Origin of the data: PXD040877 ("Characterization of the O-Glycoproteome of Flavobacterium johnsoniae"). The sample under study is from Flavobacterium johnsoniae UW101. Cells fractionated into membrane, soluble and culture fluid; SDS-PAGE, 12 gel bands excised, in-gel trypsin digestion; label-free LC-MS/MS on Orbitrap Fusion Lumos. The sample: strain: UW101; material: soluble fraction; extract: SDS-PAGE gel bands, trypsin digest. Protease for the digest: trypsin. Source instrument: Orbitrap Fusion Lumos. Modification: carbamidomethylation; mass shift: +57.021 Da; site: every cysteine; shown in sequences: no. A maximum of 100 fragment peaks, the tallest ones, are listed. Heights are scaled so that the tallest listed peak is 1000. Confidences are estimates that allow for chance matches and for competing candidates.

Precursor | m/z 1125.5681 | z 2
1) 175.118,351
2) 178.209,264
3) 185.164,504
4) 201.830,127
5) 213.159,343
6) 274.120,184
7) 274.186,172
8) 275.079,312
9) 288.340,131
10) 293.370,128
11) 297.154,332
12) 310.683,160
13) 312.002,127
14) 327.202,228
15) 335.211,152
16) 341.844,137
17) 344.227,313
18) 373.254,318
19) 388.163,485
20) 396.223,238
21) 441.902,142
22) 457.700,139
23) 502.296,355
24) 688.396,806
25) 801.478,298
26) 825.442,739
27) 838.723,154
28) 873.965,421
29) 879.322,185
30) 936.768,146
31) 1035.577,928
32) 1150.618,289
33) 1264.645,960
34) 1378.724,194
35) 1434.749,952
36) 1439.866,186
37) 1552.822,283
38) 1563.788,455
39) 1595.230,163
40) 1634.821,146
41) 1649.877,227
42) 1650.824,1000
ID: VINCLSEGLNDSFISVEVVR
Chance of being right: 99%
Chemical formula: C97H160N26O33S
Theoretical neutral mass: 2249.1362 Da
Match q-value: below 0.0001
Protein: DUF4265 domain-containing protein (Fjoh_2835, A5FG10)
Residues: 100-119
Stretches of unproven order: V1-I2, C4-L5, G8-L9, N10-D11, S12-F13, S15-V16
Annotation: y15 at 1650.824, y11 at 1264.645, y13 at 1434.749, y9 at 1035.577, y6 at 688.396, a2 at 185.164, internal INC at 388.163, y14 at 1563.788, y4 at 502.296, y1 at 175.118, b2 at 213.159, y3 at 373.254, internal NC at 275.079, y7 at 801.478, b3 at 327.202, internal CL at 274.120, y2 at 274.186